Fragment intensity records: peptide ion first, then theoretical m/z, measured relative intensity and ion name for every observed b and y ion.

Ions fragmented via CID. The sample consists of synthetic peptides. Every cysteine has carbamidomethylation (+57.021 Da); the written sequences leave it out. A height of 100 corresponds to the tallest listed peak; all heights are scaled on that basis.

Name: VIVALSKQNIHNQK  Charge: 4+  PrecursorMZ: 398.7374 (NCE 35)
138.0893: 1 = y2(2+), 147.1128: 1 = y1, 176.0959: 1 = y4(3+), 195.1108: 1 = y3(2+), 213.1598: 5 = b2, 263.6403: 1 = y4(2+), 275.1714: 1 = y2, 294.4911: 1 = y7(3+), 312.2282: 1 = b3, 320.1823: 1 = y5(2+),
337.1894: 1 = y8(3+), 356.2418: 1 = b7(2+), 366.2001: 1 = y9(3+), 377.2037: 1 = y6(2+), 383.2653: 1 = b4, 389.2143: 2 = y3, 401.9118: 1 = b11(3+), 403.8948: 1 = y10(3+), 420.2711: 1 = b8(2+), 427.5739: 4 = y11(3+),
439.9261: 1 = b12(3+), 441.2330: 1 = y7(2+), 460.5966: 100 = y12(3+), 477.2926: 1 = b9(2+), 482.6123: 1 = b13(3+), 496.3493: 1 = b5, 498.2913: 25 = y13(3+), 505.2805: 1 = y8(2+), 526.2732: 1 = y4, 533.8346: 1 = b10(2+),
548.7965: 2 = y9(2+), 583.3813: 1 = b6, 602.3641: 1 = b11(2+), 605.3386: 7 = y10(2+), 639.3573: 1 = y5, 640.8571: 4 = y11(2+), 659.3855: 1 = b12(2+), 690.3913: 1 = y12(2+), 711.4763: 1 = b7, 723.4148: 1 = b13(2+),
753.4002: 1 = y6, 839.5349: 1 = b8, 881.4588: 1 = y7, 953.5778: 1 = b9, 1009.5538: 1 = y8

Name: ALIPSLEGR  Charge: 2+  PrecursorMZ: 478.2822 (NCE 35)
175.1190: 1 = y1, 185.1284: 13 = b2, 232.1404: 1 = y2, 237.6372: 1 = y4(2+), 281.1532: 1 = y5(2+), 298.2125: 30 = b3, 329.6796: 19 = y6(2+), 361.1830: 1 = y3, 386.2216: 22 = y7(2+), 395.2653: 1 = b4,
442.7636: 1 = y8(2+), 474.2671: 1 = y4, 482.2973: 1 = b5, 561.2991: 1 = y5, 595.3813: 1 = b6, 658.3519: 100 = y6, 724.4240: 1 = b7, 771.4359: 7 = y7, 781.4454: 1 = b8, 884.5200: 1 = y8

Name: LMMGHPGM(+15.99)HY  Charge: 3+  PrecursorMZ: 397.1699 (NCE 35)
160.0737: 1 = y2(2+), 182.0812: 13 = y1, 245.1318: 8 = b2, 262.1021: 1 = y4(2+), 285.6300: 1 = b5(2+), 310.6285: 3 = y5(2+), 319.1401: 1 = y2, 334.1564: 1 = b6(2+), 376.1723: 4 = b3, 379.1580: 4 = y6(2+),
407.6687: 3 = y7(2+), 433.1938: 1 = b4, 466.1755: 1 = y3, 473.1889: 100 = y8(2+), 504.7143: 3 = b9(2+), 523.1970: 1 = y4, 538.7092: 32 = y9(2+), 570.2527: 1 = b5, 620.2497: 2 = y5, 667.3054: 1 = b6,
724.3269: 1 = b7, 757.3086: 1 = y6, 814.3301: 1 = y7, 871.3623: 1 = b8

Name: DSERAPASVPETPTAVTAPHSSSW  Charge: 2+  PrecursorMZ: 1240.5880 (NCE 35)
379.1612: 1 = y3, 466.1932: 1 = y4, 488.2100: 3 = b4, 559.2471: 4 = b5, 603.2521: 7 = y5, 656.2998: 1 = b6, 669.3203: 1 = b13(2+), 671.3253: 1 = y13(2+), 700.3049: 64 = y6, 719.8441: 1 = b14(2+),
727.3369: 5 = b7, 755.3626: 1 = b15(2+), 771.3420: 11 = y7, 784.3730: 1 = y15(2+), 814.3690: 10 = b8, 833.9072: 1 = y16(2+), 855.4207: 2 = b17(2+), 872.3897: 19 = y8, 877.4232: 1 = y17(2+), 890.9392: 1 = b18(2+),
913.4374: 86 = b9, 939.4656: 1 = b19(2+), 961.4681: 1 = y19(2+), 971.4581: 11 = y9, 996.9867: 1 = y20(2+), 1007.9951: 11 = b20(2+), 1010.4902: 1 = b10, 1042.4952: 11 = y10, 1051.5111: 12 = b21(2+), 1075.0372: 8 = y21(2+),
1095.0271: 9 = b22(2+), 1138.5431: 14 = b23(2+), 1139.5327: 27 = b11, 1139.5586: 27 = y22(2+), 1143.5430: 2 = y11, 1183.0746: 32 = y23(2+), 1240.5804: 1 = b12, 1240.5957: 1 = y12, 1337.6332: 1 = b13, 1341.6433: 12 = y13,
1438.6809: 4 = b14, 1470.6859: 1 = y14, 1509.7180: 13 = b15, 1567.7388: 100 = y15, 1608.7864: 31 = b16, 1666.8071: 6 = y16, 1709.8341: 15 = b17, 1753.8391: 7 = y17, 1780.8712: 85 = b18, 1824.8762: 1 = y18,
1877.9240: 2 = b19, 1921.9291: 5 = y19, 1992.9662: 2 = y20

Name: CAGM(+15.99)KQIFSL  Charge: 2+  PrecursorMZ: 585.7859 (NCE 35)
219.1339: 24 = y2, 232.0750: 3 = b2, 289.0965: 2 = b3, 366.2024: 18 = y3, 368.2236: 2 = y6(2+), 403.1884: 3 = b7(2+), 436.1319: 7 = b4, 470.2520: 1 = y8(2+), 476.7226: 20 = b8(2+), 479.2864: 7 = y4,
505.7706: 41 = y9(2+), 520.2386: 100 = b9(2+), 564.2269: 9 = b5, 607.3450: 3 = y5, 692.2855: 4 = b6, 735.4399: 4 = y6, 805.3695: 47 = b7, 882.4753: 2 = y7, 939.4968: 11 = y8, 952.4379: 53 = b8,
1010.5339: 1 = y9, 1039.4700: 8 = b9

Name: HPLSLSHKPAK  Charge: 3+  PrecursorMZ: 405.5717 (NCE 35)
147.1128: 1 = y1, 158.1050: 1 = y3(2+), 218.1212: 1 = b4(2+), 218.1499: 1 = y2, 222.1525: 1 = y4(2+), 235.1190: 7 = b2, 274.6632: 1 = b5(2+), 290.6819: 4 = y5(2+), 315.2027: 7 = y3, 318.1792: 1 = b6(2+),
334.1979: 2 = y6(2+), 348.2030: 1 = b3, 386.7086: 9 = b7(2+), 390.7400: 1 = y7(2+), 434.2560: 3 = y8(2+), 435.2350: 1 = b4, 443.2976: 4 = y4, 450.7561: 4 = b8(2+), 490.7980: 8 = y9(2+), 499.2825: 1 = b9(2+),
534.8011: 21 = b10(2+), 539.3244: 100 = y10(2+), 548.3191: 3 = b5, 580.3566: 2 = y5, 635.3511: 3 = b6, 667.3886: 2 = y6, 772.4100: 1 = b7, 780.4727: 1 = y7, 867.5047: 2 = y8, 900.5050: 1 = b8,
980.5887: 1 = y9

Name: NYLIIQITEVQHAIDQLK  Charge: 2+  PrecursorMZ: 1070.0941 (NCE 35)
388.2554: 10 = y3, 391.1976: 48 = b3, 503.2824: 21 = y4, 504.2816: 34 = b4, 526.2984: 1 = y9(2+), 590.8196: 1 = y10(2+), 616.3665: 14 = y5, 617.3657: 15 = b5, 641.3435: 1 = y11(2+), 687.4036: 20 = y6,
726.8959: 3 = b12(2+), 745.4243: 15 = b6, 761.9149: 3 = y13(2+), 762.4145: 5 = b13(2+), 818.4568: 23 = y14(2+), 818.9565: 23 = b14(2+), 824.4625: 42 = y7, 858.5084: 25 = b7, 874.9989: 22 = y15(2+), 876.4700: 5 = b15(2+),
931.5410: 25 = y16(2+), 940.4993: 11 = b16(2+), 952.5211: 26 = y8, 959.5560: 9 = b8, 997.0413: 14 = b17(2+), 1051.5895: 62 = y9, 1088.5986: 6 = b9, 1180.6321: 34 = y10, 1187.6670: 16 = b10, 1281.6797: 100 = y11,
1315.7256: 3 = b11, 1394.7638: 52 = y12, 1452.7845: 12 = b12, 1522.8224: 45 = y13, 1523.8217: 40 = b13, 1635.9065: 38 = y14, 1636.9058: 60 = b14, 1748.9905: 8 = y15, 1751.9326: 25 = b15, 1862.0746: 1 = y16,
1879.9912: 6 = b16, 1993.0753: 3 = b17

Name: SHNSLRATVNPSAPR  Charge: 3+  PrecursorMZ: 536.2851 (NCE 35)
170.0742: 1 = b3(2+), 175.1190: 1 = y1, 225.0982: 26 = b2, 264.1505: 8 = y5(2+), 270.1323: 1 = b5(2+), 272.1717: 2 = y2, 321.1719: 6 = y6(2+), 339.1411: 3 = b3, 343.2088: 2 = y3, 348.1828: 2 = b6(2+),
370.7061: 1 = y7(2+), 383.7014: 2 = b7(2+), 421.2299: 1 = y8(2+), 426.1732: 2 = b4, 430.2408: 6 = y4, 434.2252: 9 = b8(2+), 456.7485: 1 = y9(2+), 483.7594: 10 = b9(2+), 527.2936: 30 = y5, 539.2573: 1 = b5,
589.3073: 1 = b11(2+), 591.3411: 8 = y11(2+), 632.8233: 1 = b12(2+), 634.8571: 24 = y12(2+), 641.3365: 14 = y6, 668.3419: 1 = b13(2+), 691.8786: 100 = y13(2+), 695.3583: 1 = b6, 716.8682: 1 = b14(2+), 740.4050: 4 = y7,
760.4080: 1 = y14(2+), 766.3954: 1 = b7, 841.4526: 1 = y8, 867.4431: 2 = b8, 912.4897: 1 = y9, 966.5115: 3 = b9, 1068.5908: 1 = y10, 1080.5544: 3 = b10

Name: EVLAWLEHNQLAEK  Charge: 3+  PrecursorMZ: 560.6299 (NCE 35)
229.1183: 1 = b2, 276.1554: 1 = y2, 342.2024: 1 = b3, 347.1925: 1 = y3, 413.2395: 1 = b4, 420.2221: 2 = y7(2+), 460.2766: 2 = y4, 484.7434: 30 = y8(2+), 541.2855: 100 = y9(2+), 546.7773: 5 = b9(2+),
588.3351: 1 = y5, 599.3188: 1 = b5, 610.8066: 1 = b10(2+), 667.3486: 1 = b11(2+), 669.8437: 33 = y11(2+), 702.3781: 2 = y6, 702.8671: 2 = b12(2+), 712.4028: 1 = b6, 726.3857: 19 = y12(2+), 767.3884: 1 = b13(2+),
839.4370: 1 = y7, 841.4454: 1 = b7, 978.5043: 1 = b8, 1081.5636: 1 = y9, 1267.6429: 1 = y10

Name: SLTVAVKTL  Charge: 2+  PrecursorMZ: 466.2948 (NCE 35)
132.1019: 1 = y1, 201.1234: 39 = b2, 233.1496: 44 = y2, 266.1787: 1 = y5(2+), 302.1711: 27 = b3, 315.7129: 1 = y6(2+), 350.2236: 1 = b7(2+), 361.2445: 54 = y3, 366.2367: 49 = y7(2+), 400.7475: 23 = b8(2+),
401.2395: 26 = b4, 460.3130: 30 = y4, 472.2766: 4 = b5, 531.3501: 83 = y5, 571.3450: 42 = b6, 630.4185: 43 = y6, 699.4399: 28 = b7, 731.4662: 100 = y7, 800.4876: 39 = b8

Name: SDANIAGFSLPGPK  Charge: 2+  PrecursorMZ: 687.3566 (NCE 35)
203.0663: 1 = b2, 244.1656: 1 = y2, 274.1034: 1 = b3, 301.1870: 2 = y3, 373.2158: 1 = y7(2+), 388.1463: 5 = b4, 398.2398: 21 = y4, 437.2451: 1 = y9(2+), 501.2303: 32 = b5, 511.3239: 14 = y5,
550.8086: 2 = y11(2+), 572.2675: 18 = b6, 586.3271: 4 = y12(2+), 598.3559: 23 = y6, 629.2889: 3 = b7, 745.4243: 13 = y7, 776.3574: 8 = b8, 802.4457: 62 = y8, 863.3893: 7 = b9, 873.4828: 100 = y9,
976.4734: 8 = b10, 986.5670: 8 = y10, 1073.5262: 1 = b11, 1100.6099: 2 = y11, 1130.5476: 1 = b12, 1171.6470: 1 = y12, 1227.6005: 1 = b13

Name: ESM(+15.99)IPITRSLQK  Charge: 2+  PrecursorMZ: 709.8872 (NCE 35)
217.0819: 1 = b2, 275.1714: 2 = y2, 364.1173: 17 = b3, 388.2554: 1 = y3, 423.2638: 1 = y7(2+), 471.7902: 38 = y8(2+), 475.2875: 2 = y4, 477.2014: 4 = b4, 516.2631: 1 = b9(2+), 528.3322: 3 = y9(2+),
572.8052: 1 = b10(2+), 574.2542: 3 = b5, 601.8499: 6 = y10(2+), 631.3886: 6 = y5, 636.8345: 4 = b11(2+), 645.3659: 25 = y11(2+), 687.3382: 6 = b6, 732.4363: 7 = y6, 788.3859: 1 = b7, 845.5203: 8 = y7,
942.5731: 100 = y8, 944.4870: 5 = b8, 1031.5190: 3 = b9, 1055.6571: 5 = y9, 1144.6030: 10 = b10, 1202.6925: 1 = y10, 1272.6616: 10 = b11, 1289.7246: 1 = y11

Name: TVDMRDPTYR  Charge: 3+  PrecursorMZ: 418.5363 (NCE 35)
169.5948: 1 = y2(2+), 175.1190: 1 = y1, 201.1234: 13 = b2, 220.1186: 1 = y3(2+), 268.6450: 1 = y4(2+), 302.1496: 1 = b5(2+), 316.1503: 4 = b3, 326.1585: 1 = y5(2+), 338.1823: 1 = y2, 359.6631: 2 = b6(2+),
404.2090: 2 = y6(2+), 408.1895: 1 = b7(2+), 439.2299: 1 = y3, 447.1908: 1 = b4, 469.7293: 7 = y7(2+), 527.2427: 100 = y8(2+), 536.2827: 3 = y4, 540.2449: 1 = b9(2+), 576.7770: 5 = y9(2+), 603.2919: 1 = b5,
651.3097: 1 = y5, 718.3188: 1 = b6

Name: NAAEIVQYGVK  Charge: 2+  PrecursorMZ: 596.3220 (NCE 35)
186.0873: 16 = b2, 246.1812: 5 = y2, 257.1244: 22 = b3, 303.2027: 12 = y3, 386.1670: 45 = b4, 403.7422: 1 = y7(2+), 466.2660: 29 = y4, 468.2635: 2 = y8(2+), 499.2511: 49 = b5, 503.7820: 10 = y9(2+),
539.3006: 5 = y10(2+), 693.3930: 100 = y6, 726.3781: 14 = b7, 806.4771: 80 = y7, 889.4414: 11 = b8, 935.5197: 73 = y8, 946.4629: 9 = b9, 1006.5568: 62 = y9, 1045.5312: 24 = b10, 1077.5939: 1 = y10